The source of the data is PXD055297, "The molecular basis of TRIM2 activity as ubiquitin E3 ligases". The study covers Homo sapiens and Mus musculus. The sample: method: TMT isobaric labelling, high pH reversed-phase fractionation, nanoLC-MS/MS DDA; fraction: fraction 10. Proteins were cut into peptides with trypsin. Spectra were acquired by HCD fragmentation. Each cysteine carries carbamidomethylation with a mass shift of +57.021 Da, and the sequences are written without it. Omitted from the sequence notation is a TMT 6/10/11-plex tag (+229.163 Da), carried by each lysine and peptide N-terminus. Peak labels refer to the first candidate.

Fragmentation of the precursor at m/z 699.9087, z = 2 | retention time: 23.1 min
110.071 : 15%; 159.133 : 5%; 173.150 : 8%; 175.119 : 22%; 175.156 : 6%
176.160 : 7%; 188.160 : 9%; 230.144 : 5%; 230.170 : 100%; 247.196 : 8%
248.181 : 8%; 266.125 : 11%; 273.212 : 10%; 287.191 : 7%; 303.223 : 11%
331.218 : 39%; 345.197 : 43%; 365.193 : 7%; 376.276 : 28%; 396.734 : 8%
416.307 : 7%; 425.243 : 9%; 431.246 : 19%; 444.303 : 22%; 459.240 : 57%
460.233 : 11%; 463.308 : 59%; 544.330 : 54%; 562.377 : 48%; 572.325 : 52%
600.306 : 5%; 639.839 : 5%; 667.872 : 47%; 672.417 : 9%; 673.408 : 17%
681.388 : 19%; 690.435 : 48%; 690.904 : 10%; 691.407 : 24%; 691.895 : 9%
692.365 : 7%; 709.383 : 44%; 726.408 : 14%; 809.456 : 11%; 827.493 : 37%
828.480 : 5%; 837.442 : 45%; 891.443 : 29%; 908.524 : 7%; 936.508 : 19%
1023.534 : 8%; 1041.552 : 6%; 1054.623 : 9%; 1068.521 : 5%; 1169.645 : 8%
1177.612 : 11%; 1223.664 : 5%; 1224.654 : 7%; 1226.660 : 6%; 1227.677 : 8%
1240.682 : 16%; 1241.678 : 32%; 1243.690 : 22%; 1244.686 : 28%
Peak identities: 230.170: tag ion | 463.308: y2 | 459.240: b2 | 544.330: a3 | 572.325: b3 | 562.377: y3 | 690.435: y4 | 837.442: b5 | 709.383: b4 | 345.197: b1 | 827.493: y5 | 376.276: y1 | 681.388: a4 | 431.246: a2 | 936.508: b6 | 673.408: y4-NH3 | 110.071: imm H | 266.125: int. HQ | 690.904: parent-H2O²⁺ | 1054.623: y7 | 1023.534: b7 | 365.193: int. NLH
Likeliest peptide: DNLHQVSK (very strong, 99%)
PTMs: only the fixed ones; Cleavages seen: 7 of 7; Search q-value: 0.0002; Observed mass: 1397.803 Da; Order not fixed by the main ion series: none